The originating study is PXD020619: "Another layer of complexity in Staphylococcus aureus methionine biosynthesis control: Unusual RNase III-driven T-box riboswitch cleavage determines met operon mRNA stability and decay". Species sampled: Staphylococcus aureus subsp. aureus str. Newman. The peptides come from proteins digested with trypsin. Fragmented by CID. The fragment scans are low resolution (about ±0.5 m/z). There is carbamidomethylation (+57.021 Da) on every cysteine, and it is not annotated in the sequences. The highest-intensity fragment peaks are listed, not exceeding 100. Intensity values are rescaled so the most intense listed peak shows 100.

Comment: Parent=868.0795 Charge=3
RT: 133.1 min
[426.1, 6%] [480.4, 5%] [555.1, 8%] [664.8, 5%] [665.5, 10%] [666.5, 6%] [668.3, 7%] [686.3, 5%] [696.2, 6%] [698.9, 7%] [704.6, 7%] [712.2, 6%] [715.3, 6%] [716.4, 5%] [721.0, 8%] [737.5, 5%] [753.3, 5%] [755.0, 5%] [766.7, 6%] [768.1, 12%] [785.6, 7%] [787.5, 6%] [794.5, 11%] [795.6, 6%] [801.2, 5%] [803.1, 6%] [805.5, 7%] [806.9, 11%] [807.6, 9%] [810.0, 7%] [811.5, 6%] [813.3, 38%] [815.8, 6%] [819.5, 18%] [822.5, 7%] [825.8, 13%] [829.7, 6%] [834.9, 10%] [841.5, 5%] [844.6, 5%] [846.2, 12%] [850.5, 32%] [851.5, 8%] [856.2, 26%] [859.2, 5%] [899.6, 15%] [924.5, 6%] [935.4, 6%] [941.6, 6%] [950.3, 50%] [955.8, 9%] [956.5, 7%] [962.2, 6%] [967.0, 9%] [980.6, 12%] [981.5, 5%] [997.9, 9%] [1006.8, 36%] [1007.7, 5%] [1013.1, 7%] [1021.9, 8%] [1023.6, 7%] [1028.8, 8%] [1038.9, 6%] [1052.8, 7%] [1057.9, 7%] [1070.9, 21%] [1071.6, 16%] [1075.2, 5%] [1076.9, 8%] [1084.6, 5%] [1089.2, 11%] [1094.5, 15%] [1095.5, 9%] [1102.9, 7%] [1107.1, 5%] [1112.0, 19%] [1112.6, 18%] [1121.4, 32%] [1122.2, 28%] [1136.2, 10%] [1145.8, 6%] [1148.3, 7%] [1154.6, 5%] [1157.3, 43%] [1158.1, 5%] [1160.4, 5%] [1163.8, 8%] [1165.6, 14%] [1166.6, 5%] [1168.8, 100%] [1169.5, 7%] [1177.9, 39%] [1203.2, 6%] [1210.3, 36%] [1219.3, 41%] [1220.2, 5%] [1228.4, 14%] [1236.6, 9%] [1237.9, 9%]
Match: ECATEITEVEDKLQQIHSEITE
Estimated confidence: 0.99
Modifications: only the fixed ones
Chemical formula: C108H176N28O44S
Error: +2.0 ppm
Share of listed intensity explained: 34%
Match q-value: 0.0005
Protein: Uncharacterized protein (NWMN_2405, A0A0H3KAI5)
Protein positions: 209-230
Protein's organism: Staphylococcus aureus
Neutral mass: 2601.217 Da
Identified fragments:
715.3 → y6
956.5 → y8
1084.6 → y9
721.0 → y12²⁺
834.9 → y14²⁺
899.6 → y15²⁺
950.3 → y16²⁺
1006.8 → y17²⁺
1157.3 → y20²⁺
1177.9 → b20²⁺
686.3 → b6-H2O
1168.8 → b20-H2O²⁺
1219.3 → b21-H2O²⁺
1121.4 → y19²⁺ or b19²⁺
1228.4 → b21²⁺ or y21-H2O²⁺